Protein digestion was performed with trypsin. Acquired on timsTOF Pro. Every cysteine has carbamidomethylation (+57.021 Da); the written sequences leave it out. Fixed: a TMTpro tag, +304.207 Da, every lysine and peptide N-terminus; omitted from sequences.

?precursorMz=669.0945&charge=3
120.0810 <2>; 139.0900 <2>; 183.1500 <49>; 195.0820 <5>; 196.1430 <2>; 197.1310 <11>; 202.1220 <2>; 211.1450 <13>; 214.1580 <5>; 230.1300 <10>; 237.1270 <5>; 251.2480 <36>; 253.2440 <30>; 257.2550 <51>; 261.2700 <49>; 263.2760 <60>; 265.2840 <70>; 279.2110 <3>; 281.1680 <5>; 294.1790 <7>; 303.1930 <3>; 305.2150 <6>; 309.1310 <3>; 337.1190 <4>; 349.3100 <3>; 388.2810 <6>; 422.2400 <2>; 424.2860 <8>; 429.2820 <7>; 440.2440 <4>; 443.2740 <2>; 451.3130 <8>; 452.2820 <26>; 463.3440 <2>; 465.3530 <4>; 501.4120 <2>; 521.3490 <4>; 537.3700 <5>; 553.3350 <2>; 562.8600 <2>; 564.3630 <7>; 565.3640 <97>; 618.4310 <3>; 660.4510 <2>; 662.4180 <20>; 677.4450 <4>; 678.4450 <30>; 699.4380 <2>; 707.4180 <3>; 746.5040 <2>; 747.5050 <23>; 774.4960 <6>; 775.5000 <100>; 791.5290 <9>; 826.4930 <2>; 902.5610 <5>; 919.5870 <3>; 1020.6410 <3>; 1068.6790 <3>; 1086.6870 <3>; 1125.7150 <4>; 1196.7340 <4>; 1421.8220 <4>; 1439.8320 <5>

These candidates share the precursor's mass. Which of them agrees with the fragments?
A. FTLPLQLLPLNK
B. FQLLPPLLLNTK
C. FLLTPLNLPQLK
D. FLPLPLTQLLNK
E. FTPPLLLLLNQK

Best fit: D
Count of matched b and y ions: 6 for A, 2 for B, 4 for C, 9 for D and 6 for E.

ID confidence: almost certain
Fragment annotation:
m/z 120.0810: immonium F
m/z 305.2150: intact tag
m/z 424.2860: a_1
m/z 452.2820: b_1
m/z 537.3700: a_2
m/z 553.3350: internal PLTQL
m/z 565.3640: b_2
m/z 662.4180: b_3
m/z 678.4450: y_3
m/z 747.5050: a_4
m/z 774.4960: y_4-NH3
m/z 775.5000: b_4
m/z 791.5290: y_4
m/z 902.5610: y_5-NH3
m/z 919.5870: y_5
m/z 1020.6410: y_6
m/z 1068.6790: b_7-H2O
m/z 1086.6870: b_7
m/z 1196.7340: b_8-H2O